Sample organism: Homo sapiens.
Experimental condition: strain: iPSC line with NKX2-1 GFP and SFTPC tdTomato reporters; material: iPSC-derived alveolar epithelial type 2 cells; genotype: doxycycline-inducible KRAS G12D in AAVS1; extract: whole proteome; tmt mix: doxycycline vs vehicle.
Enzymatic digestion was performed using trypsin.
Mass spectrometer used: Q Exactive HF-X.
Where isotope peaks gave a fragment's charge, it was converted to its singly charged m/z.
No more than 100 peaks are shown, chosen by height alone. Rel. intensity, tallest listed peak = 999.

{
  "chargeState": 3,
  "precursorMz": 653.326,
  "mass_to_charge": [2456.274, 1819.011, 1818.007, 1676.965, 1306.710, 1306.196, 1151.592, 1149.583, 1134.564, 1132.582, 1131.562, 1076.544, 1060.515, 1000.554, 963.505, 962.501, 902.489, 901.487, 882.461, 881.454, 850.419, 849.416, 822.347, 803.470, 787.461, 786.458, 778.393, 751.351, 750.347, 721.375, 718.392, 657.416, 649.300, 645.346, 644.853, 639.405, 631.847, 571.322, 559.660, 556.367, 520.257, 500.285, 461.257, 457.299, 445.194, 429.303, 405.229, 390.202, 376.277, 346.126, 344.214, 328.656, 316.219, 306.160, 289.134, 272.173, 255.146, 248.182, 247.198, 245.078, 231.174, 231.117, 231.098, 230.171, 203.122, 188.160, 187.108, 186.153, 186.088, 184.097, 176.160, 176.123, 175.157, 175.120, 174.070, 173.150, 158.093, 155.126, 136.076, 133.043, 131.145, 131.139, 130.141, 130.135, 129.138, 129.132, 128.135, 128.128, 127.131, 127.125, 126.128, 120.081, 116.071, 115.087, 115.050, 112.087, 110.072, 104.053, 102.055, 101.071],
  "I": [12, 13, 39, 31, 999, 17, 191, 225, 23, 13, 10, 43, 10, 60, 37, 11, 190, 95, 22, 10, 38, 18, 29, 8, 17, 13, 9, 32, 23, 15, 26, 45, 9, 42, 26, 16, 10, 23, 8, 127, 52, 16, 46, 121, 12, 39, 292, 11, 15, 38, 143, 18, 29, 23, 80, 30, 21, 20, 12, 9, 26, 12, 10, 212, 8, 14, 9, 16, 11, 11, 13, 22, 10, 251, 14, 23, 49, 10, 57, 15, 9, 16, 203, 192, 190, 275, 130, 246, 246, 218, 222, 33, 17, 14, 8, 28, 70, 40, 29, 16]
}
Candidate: [TMT6plex]-SSGPYGGGGQYFAK[Succinyl]PR
Probability correct: 40%
Also possible: none
Identified fragments: 175.12 [y1], 272.17 [y2], 500.29 [y3], 571.32 [y4], 718.39 [y5], 881.45 [y6], 461.26 [b3], 721.38 [b5], 778.39 [b6], 158.09 [y1-NH3], 255.15 [y2-NH3], 101.07 [imm(Q)], 112.09 [imm(R-NH3)], 120.08 [imm(F)], 136.08 [imm(Y)], 230.17 [whole tag], 126.13 [reporter ion], 127.13 [reporter ion], 127.13 [reporter ion], 128.13 [reporter ion], 128.14 [reporter ion], 129.13 [reporter ion], 129.14 [reporter ion], 130.14 [reporter ion], 130.14 [reporter ion], 131.14 [reporter ion], 131.15 [reporter ion], 176.12 [y1 iso1], 231.17 [whole tag iso1]